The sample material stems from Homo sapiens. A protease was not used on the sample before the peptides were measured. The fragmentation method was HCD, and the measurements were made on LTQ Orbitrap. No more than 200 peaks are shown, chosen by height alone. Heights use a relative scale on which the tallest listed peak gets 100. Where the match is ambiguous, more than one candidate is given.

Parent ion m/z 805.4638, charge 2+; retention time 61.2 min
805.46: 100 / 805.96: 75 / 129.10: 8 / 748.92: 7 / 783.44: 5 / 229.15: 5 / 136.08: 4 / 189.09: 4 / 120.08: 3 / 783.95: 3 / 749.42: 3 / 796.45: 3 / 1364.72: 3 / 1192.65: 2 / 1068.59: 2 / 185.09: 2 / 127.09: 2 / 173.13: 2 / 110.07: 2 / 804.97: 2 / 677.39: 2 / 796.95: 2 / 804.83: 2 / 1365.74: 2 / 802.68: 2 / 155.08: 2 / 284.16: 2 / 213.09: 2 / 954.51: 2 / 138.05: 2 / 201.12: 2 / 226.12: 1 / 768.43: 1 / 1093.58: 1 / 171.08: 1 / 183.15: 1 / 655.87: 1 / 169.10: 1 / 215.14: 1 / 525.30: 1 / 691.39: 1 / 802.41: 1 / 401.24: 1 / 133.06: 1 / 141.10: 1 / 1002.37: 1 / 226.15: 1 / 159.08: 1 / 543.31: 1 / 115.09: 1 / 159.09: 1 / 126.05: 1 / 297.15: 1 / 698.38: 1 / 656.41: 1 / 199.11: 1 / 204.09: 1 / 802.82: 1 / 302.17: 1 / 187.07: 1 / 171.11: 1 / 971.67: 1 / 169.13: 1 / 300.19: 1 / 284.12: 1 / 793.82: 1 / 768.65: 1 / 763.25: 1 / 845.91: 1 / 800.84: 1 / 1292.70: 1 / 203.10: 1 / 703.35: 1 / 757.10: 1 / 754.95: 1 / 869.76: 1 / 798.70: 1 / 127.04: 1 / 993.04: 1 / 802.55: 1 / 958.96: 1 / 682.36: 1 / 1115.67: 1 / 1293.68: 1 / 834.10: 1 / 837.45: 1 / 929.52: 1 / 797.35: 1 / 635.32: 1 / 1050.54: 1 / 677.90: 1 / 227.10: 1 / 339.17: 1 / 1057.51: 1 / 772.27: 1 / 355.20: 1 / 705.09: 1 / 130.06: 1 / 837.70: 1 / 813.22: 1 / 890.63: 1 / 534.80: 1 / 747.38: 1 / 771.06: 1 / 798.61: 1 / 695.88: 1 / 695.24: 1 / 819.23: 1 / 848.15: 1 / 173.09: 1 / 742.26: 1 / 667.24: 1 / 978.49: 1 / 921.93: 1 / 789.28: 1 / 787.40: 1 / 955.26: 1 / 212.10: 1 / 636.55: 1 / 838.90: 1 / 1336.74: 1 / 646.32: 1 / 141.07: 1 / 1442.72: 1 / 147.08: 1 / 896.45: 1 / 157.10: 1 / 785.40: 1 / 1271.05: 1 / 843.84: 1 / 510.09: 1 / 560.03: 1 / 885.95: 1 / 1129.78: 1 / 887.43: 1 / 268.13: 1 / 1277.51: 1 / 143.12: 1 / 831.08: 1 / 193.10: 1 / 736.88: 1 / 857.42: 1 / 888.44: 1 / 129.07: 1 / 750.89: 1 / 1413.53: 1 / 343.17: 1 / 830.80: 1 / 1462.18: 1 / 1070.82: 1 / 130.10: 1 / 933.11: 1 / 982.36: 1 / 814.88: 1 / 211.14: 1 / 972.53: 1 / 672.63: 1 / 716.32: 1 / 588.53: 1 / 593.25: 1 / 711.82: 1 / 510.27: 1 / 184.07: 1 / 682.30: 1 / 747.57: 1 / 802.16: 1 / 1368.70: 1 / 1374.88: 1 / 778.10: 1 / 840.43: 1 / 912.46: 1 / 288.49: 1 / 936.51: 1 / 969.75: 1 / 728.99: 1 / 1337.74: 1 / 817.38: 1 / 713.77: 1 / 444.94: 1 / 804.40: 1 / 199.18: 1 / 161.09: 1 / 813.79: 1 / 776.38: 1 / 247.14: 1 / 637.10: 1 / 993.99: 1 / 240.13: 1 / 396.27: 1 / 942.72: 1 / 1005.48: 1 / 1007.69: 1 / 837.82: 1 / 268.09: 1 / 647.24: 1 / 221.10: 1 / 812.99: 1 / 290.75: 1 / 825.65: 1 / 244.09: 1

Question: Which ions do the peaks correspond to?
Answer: y2 = 229.15, y3 = 300.19, y5 = 525.30, y7 = 768.43, y8 = 954.51, b2 = 189.09, b3 = 302.17, b4 = 401.24, b6 = 656.41, b8 = 929.52, b9++ = 543.31, b11++ = 655.87, b12++ = 691.39, y2-H2O = 211.14, y9-NH3 = 1093.58, y10-NH3 = 1192.65, b2-H2O = 171.08, b3-H2O = 284.16, b9-NH3 = 1068.59, b9-NH3++ = 534.80, b11-H2O = 1292.70, b11-NH3 = 1293.68, b12-NH3 = 1364.72, a2 = 161.09, parent-H2O++ = 796.45, parent++ = 805.46, internal-PQA = 297.15, immonium W = 159.09, parent-H2O++ iso1 = 796.95, parent++ iso1 = 805.96, b12-NH3 iso1 = 1365.74

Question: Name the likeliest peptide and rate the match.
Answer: TSIVVRWSRPQAPI (confidence 0.99)

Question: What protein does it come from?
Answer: Fibronectin (FN1, P02751), residues 825 to 838.